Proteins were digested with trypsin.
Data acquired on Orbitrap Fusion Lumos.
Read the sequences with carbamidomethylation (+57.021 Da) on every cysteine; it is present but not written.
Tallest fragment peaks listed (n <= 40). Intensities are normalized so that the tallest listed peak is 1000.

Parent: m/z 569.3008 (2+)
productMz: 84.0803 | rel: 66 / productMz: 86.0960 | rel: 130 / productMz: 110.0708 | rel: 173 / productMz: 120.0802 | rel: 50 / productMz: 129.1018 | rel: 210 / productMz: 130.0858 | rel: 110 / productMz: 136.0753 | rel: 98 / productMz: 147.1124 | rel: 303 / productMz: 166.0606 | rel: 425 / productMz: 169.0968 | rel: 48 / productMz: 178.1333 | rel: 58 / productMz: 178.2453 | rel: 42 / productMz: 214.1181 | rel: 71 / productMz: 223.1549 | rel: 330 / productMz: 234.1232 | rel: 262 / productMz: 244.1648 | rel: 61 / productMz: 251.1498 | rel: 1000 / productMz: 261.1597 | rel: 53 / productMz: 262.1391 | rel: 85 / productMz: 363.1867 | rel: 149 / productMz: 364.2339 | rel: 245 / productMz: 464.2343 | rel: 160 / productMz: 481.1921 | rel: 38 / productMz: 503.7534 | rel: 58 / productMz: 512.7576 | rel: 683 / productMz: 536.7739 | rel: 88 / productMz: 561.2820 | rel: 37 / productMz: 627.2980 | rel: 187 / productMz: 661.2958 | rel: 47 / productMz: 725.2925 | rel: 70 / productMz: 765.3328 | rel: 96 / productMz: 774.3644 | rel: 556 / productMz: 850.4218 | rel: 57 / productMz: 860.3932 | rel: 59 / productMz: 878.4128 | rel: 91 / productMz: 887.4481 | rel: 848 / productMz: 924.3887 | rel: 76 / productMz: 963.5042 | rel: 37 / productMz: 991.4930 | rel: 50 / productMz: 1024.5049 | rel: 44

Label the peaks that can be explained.
y1 (147.1124) | y2 (262.1391) | y3 (363.1867) | y4 (464.2343) | y5 (627.2980) | y6 (774.3644) | y7 (887.4481) | y8 (1024.5049) | y8²⁺ (512.7576) | b2 (251.1498) | b3 (364.2339) | b8 (991.4930) | y1-H2O (129.1018) | y1-NH3 (130.0858) | y8-H2O²⁺ (503.7534) | a2 (223.1549) | int. IF (261.1597) | int. YTTD (481.1921) | int. HIFY (561.2820) | K-NH3 immonium (84.0803) | L/I immonium (86.0960) | H immonium (110.0708) | F immonium (120.0802) | Y immonium (136.0753)

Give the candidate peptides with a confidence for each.
IHIFYTTDK
How sure: 99%

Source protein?
BACON domain-containing protein (CTM59_04120, A0A2M8TMX7), residues 413 to 421 (shared; other genes: 12).

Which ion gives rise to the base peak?
Assignment for m/z 251.1498: b2, i.e. the first 2 residues (IH), charge 1+.

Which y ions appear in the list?
y1, y2, y3, y4, y5, y6, y7 and y8.

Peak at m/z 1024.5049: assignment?
Peak m/z 1024.5049 -> y8: the last 8 residues (HIFYTTDK), charge 1+.